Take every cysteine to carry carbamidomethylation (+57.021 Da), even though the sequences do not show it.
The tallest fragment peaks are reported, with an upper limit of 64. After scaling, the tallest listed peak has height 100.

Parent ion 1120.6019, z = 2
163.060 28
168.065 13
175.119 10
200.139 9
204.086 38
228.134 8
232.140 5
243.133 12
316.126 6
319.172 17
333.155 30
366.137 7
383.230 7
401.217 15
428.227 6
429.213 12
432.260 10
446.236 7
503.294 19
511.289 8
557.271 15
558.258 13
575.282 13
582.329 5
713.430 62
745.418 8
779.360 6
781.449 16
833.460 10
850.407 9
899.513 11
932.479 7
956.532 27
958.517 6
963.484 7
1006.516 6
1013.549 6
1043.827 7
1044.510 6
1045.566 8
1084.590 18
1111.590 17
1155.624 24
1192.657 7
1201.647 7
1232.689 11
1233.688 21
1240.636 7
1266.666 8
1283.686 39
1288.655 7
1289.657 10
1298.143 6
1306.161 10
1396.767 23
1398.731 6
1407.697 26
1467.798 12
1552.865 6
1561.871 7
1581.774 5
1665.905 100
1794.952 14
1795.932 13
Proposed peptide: QGFLEPTAIQAQGWPIALSGR
Reliability: fairly confident
Chemical formula: C102H158N28O29
Calculated mass: 2239.1750 Da
From protein: RNA helicase (100121811, A0A7M7GAH5)
Protein's organism: Nasonia vitripennis
Observed mass: 2239.189 Da
Stretches of unproven order: Q1-F3, P6-T7, P15-I16
Fragment matches:
163.060 28 ?
168.065 13 ?
175.119 10 y1
200.139 9 ?
204.086 38 ?
228.134 8 ?
232.140 5 y2
243.133 12 internal LE
316.126 6 b3-NH3
319.172 17 y3
333.155 30 b3
366.137 7 ?
383.230 7 internal PTAI
401.217 15 ?
428.227 6 b4-H2O
429.213 12 b4-NH3
432.260 10 y4
446.236 7 b4
503.294 19 y5
511.289 8 internal PTAIQ
557.271 15 b5-H2O
558.258 13 b5-NH3
575.282 13 b5
582.329 5 ?
713.430 62 y7
745.418 8 ?
779.360 6 ?
781.449 16 ?
833.460 10 y16++
850.407 9 ?
899.513 11 y8
932.479 7 ?
956.532 27 y9
958.517 6 ?
963.484 7 ?
1006.516 6 ?
1013.549 6 ?
1043.827 7 ?
1044.510 6 ?
1045.566 8 ?
1084.590 18 y10
1111.590 17 p-H2O++
1155.624 24 y11
1192.657 7 ?
1201.647 7 ?
1232.689 11 ?
1233.688 21 ?
1240.636 7 ?
1266.666 8 ?
1283.686 39 y12
1288.655 7 ?
1289.657 10 ?
1298.143 6 ?
1306.161 10 ?
1396.767 23 y13
1398.731 6 ?
1407.697 26 ?
1467.798 12 y14
1552.865 6 ?
1561.871 7 ?
1581.774 5 ?
1665.905 100 y16
1794.952 14 y17
1795.932 13 ?

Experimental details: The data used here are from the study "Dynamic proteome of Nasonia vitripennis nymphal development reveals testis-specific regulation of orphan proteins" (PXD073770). Taxon: Nasonia vitripennis. Digestion protease: trypsin. The instrument used was Q Exactive HF.